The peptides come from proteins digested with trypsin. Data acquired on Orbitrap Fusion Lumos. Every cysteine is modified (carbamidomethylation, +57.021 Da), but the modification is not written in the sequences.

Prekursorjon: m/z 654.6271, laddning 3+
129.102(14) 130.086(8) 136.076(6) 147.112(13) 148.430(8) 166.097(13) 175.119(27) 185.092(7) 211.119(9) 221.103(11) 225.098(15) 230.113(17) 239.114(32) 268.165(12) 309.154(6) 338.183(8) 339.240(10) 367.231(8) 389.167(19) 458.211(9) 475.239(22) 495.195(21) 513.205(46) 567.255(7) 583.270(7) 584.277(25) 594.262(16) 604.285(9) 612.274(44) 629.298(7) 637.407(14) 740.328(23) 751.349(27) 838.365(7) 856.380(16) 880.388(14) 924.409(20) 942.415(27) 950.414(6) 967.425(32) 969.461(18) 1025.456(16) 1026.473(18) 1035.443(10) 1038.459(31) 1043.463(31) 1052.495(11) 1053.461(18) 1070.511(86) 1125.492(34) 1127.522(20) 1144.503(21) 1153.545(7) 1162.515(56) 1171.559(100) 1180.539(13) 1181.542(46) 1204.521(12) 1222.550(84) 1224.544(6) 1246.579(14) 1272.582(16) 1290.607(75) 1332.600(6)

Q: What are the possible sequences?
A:
1. HSSGSGVQPSASEFEHYR, 99%

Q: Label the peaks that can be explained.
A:
- y1, 175.119
- y2, 338.183
- y3, 475.239
- y4, 604.285
- y5, 751.349
- y6, 880.388
- y7, 967.425
- y8, 1038.459
- y9, 1125.492
- y10, 1222.550
- b2, 225.098
- b6, 513.205
- b7, 612.274
- b8, 740.328
- b10, 924.409
- y3-NH3, 458.211
- y7-NH3, 950.414
- y10-H2O, 1204.521
- y11-H2O, 1332.600
- b6-H2O, 495.195
- b7-H2O, 594.262
- a7, 584.277
- imm(Y), 136.076

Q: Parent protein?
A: Uncharacterized protein (g.16770, A0A1B6F3E1, Cuerna arida), residues 141 to 158.